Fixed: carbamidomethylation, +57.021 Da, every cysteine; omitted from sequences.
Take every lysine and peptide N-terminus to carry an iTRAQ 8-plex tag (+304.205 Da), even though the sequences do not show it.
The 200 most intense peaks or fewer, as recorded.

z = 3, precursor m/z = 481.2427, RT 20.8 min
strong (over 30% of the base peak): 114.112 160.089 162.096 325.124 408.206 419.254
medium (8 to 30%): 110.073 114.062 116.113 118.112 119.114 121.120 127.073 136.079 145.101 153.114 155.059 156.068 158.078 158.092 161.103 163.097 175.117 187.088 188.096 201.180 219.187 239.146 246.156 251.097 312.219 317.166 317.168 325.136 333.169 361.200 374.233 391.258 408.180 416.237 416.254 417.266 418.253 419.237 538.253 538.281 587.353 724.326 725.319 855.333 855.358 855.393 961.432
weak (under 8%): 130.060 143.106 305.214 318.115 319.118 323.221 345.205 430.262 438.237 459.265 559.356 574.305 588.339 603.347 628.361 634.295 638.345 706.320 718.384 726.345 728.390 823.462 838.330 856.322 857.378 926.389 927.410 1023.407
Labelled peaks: 175.117: y1+, 246.156: y2+, 538.253: y4+, 724.326: y6+, 855.358: y7+, 926.389: y8+, 419.254: b1+, 587.353: b3+, 718.384: b4+, 158.092: y1-NH3+, 706.320: y6-H2O+, 838.330: y7-NH3+, 391.258: a1+, 559.356: a3+, 305.214: intact tag, 114.112: reporter ion, 116.113: reporter ion, 118.112: reporter ion, 119.114: reporter ion, 121.120: reporter ion
Call: NPAMADYEAR [90%]
Intensity explained: 32% | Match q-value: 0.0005 | From protein: E3 ubiquitin-protein ligase XIAP (XIAP, A0ABI7W2E1) | Residues: 258-267 | Protein's organism: Felis catus | Observed mass: 1440.706 Da

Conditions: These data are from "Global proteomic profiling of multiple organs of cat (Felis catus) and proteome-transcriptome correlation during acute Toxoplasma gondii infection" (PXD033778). This sample is of Felis catus origin. Experimental condition: time: 7 days post-infection. Digestion was done with trypsin. Tandem mass spectra were obtained on TripleTOF 5600.